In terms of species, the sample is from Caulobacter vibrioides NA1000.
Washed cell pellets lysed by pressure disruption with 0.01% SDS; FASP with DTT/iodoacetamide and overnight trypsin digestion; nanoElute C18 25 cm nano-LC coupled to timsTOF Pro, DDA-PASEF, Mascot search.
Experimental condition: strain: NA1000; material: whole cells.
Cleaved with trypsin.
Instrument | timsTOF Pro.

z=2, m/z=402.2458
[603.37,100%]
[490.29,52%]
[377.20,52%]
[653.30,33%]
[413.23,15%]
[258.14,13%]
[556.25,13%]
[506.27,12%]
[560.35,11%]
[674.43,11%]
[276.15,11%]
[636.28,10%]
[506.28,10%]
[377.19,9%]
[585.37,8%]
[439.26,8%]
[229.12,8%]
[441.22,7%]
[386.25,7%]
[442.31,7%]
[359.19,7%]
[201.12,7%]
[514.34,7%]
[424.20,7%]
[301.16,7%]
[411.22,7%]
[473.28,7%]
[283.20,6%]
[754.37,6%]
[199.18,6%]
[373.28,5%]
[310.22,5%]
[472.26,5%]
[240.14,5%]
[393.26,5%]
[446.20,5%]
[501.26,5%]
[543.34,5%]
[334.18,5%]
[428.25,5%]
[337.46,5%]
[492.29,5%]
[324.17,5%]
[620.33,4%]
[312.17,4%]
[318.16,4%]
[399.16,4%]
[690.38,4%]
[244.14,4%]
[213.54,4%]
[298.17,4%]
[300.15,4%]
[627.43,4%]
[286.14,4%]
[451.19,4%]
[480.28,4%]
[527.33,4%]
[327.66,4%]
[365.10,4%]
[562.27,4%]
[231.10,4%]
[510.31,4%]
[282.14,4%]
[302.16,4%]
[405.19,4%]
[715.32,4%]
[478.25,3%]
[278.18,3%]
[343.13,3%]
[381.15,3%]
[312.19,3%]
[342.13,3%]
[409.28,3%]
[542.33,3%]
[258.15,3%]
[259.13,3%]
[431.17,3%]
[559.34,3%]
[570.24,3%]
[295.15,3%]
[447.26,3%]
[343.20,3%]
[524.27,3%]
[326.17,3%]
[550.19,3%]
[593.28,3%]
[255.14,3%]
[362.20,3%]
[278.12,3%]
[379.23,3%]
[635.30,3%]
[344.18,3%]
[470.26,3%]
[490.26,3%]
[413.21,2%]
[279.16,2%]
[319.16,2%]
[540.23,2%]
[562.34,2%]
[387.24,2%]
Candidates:
1. SLILTEK [secure, 98%]
Theoretical neutral mass: 802.4800 Da | Precursor error: -3.7 ppm | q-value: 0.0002 | Protein's organism: Caulobacter vibrioides | Order taken from the database: S1-L2, E6-K7
Peak assignments: 276.15 y2 +EK, 377.20 y3 +T, 490.29 y4 +L, 603.37 y5 +I, 201.12 b2 +SL, 258.15 y2-H2O, 259.13 y2-NH3, 359.19 y3-H2O, 409.28 b4-H2O, 326.17 internal LTE-H2O, 344.18 internal LTE